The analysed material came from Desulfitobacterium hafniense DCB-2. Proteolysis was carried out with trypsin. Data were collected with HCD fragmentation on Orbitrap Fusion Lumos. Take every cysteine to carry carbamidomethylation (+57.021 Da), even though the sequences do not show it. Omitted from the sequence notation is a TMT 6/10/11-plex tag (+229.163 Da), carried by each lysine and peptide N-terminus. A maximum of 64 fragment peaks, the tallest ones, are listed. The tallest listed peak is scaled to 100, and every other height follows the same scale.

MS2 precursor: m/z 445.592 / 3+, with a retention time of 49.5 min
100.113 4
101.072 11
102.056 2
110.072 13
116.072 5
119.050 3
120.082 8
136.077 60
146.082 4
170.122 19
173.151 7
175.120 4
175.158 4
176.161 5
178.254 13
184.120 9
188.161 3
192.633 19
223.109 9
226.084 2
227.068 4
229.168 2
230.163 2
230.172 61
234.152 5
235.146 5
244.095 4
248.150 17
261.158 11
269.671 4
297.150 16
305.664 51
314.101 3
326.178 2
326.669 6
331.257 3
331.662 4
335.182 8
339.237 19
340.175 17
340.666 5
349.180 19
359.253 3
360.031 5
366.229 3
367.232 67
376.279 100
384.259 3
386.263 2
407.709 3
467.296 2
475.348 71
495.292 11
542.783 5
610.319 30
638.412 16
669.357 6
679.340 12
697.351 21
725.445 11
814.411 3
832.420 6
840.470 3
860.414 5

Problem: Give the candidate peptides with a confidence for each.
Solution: HQDSYVK, probability 0.99

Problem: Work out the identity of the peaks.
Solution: Imm-Q (101.072); Imm-H (110.072); Imm-Y (136.077); b1²⁺ (184.120); cleaved tag (230.172); QD internal (244.095); b2²⁺ (248.150); b3-NH3²⁺ (297.150); b3²⁺ (305.664); a1 (339.237); b4-H2O²⁺ (340.175); b4-NH3²⁺ (340.666); b4²⁺ (349.180); y1-NH3 (359.253); b1 (367.232); y1 (376.279); a2 (467.296); y2 (475.348); b2 (495.292); b3 (610.319); y3 (638.412); a4 (669.357); b4-H2O (679.340); b4 (697.351); y4 (725.445); a5 (832.420); y5 (840.470); b5 (860.414)

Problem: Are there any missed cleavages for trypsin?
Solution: It has none.

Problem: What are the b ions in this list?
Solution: b1, b2, b3, b4 and b5.